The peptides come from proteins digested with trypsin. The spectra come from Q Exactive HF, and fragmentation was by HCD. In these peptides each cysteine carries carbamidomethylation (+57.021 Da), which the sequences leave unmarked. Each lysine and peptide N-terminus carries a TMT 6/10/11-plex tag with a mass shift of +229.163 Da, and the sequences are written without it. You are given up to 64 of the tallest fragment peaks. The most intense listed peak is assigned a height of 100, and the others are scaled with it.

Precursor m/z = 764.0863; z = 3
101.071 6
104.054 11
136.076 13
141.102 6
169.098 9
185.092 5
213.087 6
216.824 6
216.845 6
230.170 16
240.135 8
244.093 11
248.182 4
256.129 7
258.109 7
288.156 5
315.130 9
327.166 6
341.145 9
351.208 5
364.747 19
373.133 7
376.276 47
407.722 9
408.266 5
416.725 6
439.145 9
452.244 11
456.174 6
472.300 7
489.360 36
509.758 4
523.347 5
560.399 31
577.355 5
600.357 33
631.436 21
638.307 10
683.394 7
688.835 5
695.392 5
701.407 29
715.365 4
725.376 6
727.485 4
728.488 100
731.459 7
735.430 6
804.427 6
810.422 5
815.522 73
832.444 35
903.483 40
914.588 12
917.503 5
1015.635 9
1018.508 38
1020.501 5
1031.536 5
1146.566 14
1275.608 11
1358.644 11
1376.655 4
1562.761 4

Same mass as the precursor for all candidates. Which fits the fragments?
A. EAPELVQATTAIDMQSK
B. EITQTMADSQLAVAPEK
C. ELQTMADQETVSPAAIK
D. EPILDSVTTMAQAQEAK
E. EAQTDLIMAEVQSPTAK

C

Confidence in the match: 0.99
Fragment ions:
101.071	imm. Q
104.054	imm. M
141.102	int PA-CO
169.098	int PA
185.092	int SP
230.170	whole tag
240.135	int PAA
244.093	int DQ
256.129	int SPA
258.109	int QE
288.156	int TVS
315.130	int ADQ
327.166	int SPAA
364.747	y(5)^2
373.133	int DQE
376.276	y(1)
408.266	y(6)^2
472.300	b(2)
489.360	y(2)
560.399	y(3)
600.357	b(3)
631.436	y(4)
683.394	b(4)-H2O
701.407	b(4)
728.488	y(5)
815.522	y(6)
832.444	b(5)
903.483	b(6)
914.588	y(7)
1015.635	y(8)
1018.508	b(7)
1146.566	b(8)
1275.608	b(9)
1358.644	b(10)-H2O
1376.655	b(10)
1562.761	b(12)